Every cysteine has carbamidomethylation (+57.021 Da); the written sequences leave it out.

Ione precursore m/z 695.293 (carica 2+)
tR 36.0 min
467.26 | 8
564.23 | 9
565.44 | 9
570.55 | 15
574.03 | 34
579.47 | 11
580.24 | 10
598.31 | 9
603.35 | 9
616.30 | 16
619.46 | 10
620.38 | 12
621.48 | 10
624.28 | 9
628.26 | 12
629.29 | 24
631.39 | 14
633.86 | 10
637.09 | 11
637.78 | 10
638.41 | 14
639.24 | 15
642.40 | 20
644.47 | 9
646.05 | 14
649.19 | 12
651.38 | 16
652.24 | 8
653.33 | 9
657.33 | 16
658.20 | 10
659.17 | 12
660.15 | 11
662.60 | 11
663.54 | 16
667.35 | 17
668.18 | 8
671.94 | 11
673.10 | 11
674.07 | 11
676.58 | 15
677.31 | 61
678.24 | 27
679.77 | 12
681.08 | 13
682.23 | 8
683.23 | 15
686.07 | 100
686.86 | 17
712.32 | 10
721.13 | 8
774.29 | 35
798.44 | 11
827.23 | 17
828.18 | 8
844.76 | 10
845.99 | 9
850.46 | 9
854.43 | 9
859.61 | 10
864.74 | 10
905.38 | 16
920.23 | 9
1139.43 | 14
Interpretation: SYSFMPHYPSSS
P(correct): 99%
Calculated monoisotopic mass: 1388.5707 Da
Matched intensity: 30%
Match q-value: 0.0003
Cleavage: one end was not made by the enzyme
Fragment assignments:
467.26 | 8 = b4-H2O
564.23 | 9 = ?
565.44 | 9 = ?
570.55 | 15 = ?
574.03 | 34 = ?
579.47 | 11 = ?
580.24 | 10 = ?
598.31 | 9 = b5-H2O
603.35 | 9 = ?
616.30 | 16 = b5
619.46 | 10 = ?
620.38 | 12 = ?
621.48 | 10 = ?
624.28 | 9 = ?
628.26 | 12 = ?
629.29 | 24 = ?
631.39 | 14 = ?
633.86 | 10 = ?
637.09 | 11 = ?
637.78 | 10 = ?
638.41 | 14 = ?
639.24 | 15 = ?
642.40 | 20 = ?
644.47 | 9 = ?
646.05 | 14 = ?
649.19 | 12 = ?
651.38 | 16 = ?
652.24 | 8 = ?
653.33 | 9 = ?
657.33 | 16 = ?
658.20 | 10 = ?
659.17 | 12 = ?
660.15 | 11 = ?
662.60 | 11 = ?
663.54 | 16 = ?
667.35 | 17 = ?
668.18 | 8 = ?
671.94 | 11 = ?
673.10 | 11 = ?
674.07 | 11 = ?
676.58 | 15 = ?
677.31 | 61 = y6
678.24 | 27 = y6 isotope
679.77 | 12 = ?
681.08 | 13 = ?
682.23 | 8 = ?
683.23 | 15 = ?
686.07 | 100 = p-H2O++
686.86 | 17 = ?
712.32 | 10 = ?
721.13 | 8 = ?
774.29 | 35 = y7
798.44 | 11 = ?
827.23 | 17 = ?
828.18 | 8 = ?
844.76 | 10 = ?
845.99 | 9 = ?
850.46 | 9 = ?
854.43 | 9 = ?
859.61 | 10 = ?
864.74 | 10 = ?
905.38 | 16 = y8
920.23 | 9 = ?
1139.43 | 14 = y10

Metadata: Setup: Orbitrap Fusion ETD, CID. The fragment scans are low resolution (about ±0.5 m/z). Sample: chemically synthesised peptides.